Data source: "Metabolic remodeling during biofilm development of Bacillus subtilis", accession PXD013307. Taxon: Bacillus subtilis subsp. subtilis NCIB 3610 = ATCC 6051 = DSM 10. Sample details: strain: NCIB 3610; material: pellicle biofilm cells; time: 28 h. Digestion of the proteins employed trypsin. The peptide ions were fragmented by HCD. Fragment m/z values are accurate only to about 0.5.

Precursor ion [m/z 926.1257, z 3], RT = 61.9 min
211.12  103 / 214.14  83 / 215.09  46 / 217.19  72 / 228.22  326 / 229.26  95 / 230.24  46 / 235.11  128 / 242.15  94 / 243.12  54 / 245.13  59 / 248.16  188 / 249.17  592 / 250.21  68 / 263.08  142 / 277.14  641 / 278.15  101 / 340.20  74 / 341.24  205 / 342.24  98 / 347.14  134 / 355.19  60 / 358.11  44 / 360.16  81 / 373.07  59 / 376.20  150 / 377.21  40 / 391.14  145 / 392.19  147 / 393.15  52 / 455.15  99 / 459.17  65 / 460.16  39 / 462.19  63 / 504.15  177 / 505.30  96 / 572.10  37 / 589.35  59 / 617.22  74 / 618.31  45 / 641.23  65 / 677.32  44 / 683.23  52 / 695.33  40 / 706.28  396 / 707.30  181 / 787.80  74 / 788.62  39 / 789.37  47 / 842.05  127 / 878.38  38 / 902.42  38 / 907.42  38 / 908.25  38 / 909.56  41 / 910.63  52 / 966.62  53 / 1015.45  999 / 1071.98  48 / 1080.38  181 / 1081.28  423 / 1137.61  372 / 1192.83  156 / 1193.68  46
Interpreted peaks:
248.16  y2 +TK
347.14  y3 +V
462.19  y4 +D
706.28  y6 +PF
787.80  y13^2+
966.62  y16^2+ +LED
1015.45  y17^2+ +P
1080.38  y18^2+ +M
277.14  b2 +LY
376.20  b3 +V
504.15  b4 +Q
617.22  b5 +I
358.11  b3-H2O
249.17  a2
589.35  a5
377.21  b3 isotope
707.30  y6 isotope
Peptide call: LYVQIMPLEDAN(+0.98)TYRFDPFDVTK [toss-up]
Neutral mass: 2775.355 Da